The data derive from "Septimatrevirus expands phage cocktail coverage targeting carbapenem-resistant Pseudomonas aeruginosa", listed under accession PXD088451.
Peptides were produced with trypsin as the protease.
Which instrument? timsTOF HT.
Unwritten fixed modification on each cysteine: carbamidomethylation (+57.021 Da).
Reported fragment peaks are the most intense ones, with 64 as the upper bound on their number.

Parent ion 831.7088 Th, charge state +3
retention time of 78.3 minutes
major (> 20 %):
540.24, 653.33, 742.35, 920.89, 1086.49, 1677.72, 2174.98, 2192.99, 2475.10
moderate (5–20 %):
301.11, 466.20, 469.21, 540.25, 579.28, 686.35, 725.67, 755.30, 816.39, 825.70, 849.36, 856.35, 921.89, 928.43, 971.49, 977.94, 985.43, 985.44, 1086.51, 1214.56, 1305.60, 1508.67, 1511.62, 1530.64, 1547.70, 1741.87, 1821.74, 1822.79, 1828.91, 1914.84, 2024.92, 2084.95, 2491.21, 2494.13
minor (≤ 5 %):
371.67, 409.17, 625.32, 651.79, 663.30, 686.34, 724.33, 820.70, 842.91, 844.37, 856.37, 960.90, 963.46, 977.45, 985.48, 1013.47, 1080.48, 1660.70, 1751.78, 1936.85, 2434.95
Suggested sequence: GGGEPAAIYFDNSQTGWYLGM(+15.99)DK
Confidence in the match: 99%
Chemical formula: C111H157N27O37S
Monoisotopic mass: 2492.0954 Da
Matched intensity: 68%
Bonds covered: 14 of 22
Order not fixed by the main ion series: G1-E4, P5-A6, D11-S13, M21-K23
Interpreted peaks:
y3	409.17
y4	466.20
y5	579.28
y6	742.35
y6++	371.67
y7	928.43
y8	985.44
y9	1086.49
y10	1214.56
y13	1530.64
y14	1677.72
y15++	920.89
y16++	977.45
y17	2024.92
y19	2192.99
b4	301.11
b6	469.21
b7	540.24
b8	653.33
b9	816.39
b10	963.46
b15	1508.67
b17	1751.78
b18	1914.84
b20	2084.95
y6-H2O	724.33
y14-NH3	1660.70
y15-H2O	1822.79
y16-NH3	1936.85
y19-H2O	2174.98
b16-H2O	1547.70
precursor-H2O+++	825.70